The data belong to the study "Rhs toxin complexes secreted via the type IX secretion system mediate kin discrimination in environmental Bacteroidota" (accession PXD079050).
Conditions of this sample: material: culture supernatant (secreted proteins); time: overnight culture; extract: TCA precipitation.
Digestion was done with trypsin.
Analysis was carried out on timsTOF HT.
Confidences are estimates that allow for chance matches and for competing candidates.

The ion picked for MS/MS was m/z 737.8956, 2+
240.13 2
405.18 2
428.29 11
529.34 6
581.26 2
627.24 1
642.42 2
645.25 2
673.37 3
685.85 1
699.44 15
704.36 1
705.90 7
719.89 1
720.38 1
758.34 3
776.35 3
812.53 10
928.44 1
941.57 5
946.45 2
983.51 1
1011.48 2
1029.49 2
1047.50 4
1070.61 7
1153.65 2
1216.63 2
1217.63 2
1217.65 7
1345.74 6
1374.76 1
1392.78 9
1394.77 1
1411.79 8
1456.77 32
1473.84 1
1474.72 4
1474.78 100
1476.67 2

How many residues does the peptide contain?
It has 13 residues.

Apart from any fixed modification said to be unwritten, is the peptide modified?
Yes. What should be reported: oxidation on M3.

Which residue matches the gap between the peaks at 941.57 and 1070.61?
The interval measures 129.04 and matches glutamate (E), residue mass 129.04.

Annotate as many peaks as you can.
| m/z | ion |
|---|---|
| 428.29 | y4 |
| 529.34 | y5 |
| 642.42 | y6 |
| 699.44 | y7 |
| 812.53 | y8 |
| 941.57 | y9 |
| 1070.61 | y10 |
| 1217.65 | y11 |
| 1345.74 | y12 |
| 673.37 | y12++ |
| 405.18 | b3 |
| 776.35 | b6 |
| 946.45 | b8 |
| 1047.50 | b9 |
| 1153.65 | y11-CH4SO |
| 240.13 | b2-H2O |
| 645.25 | b5-H2O |
| 758.34 | b6-H2O |
| 928.44 | b8-H2O |
| 983.51 | b9-CH4SO |
| 1029.49 | b9-H2O |
| 705.90 | p-CH4SO++ |
| 1474.78 | p |

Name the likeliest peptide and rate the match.
EKM(ox)EELGLTPLAK [confident, 99%]

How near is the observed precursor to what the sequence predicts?
Referenced to the computed m/z of 737.8947, the error is +1.2 ppm.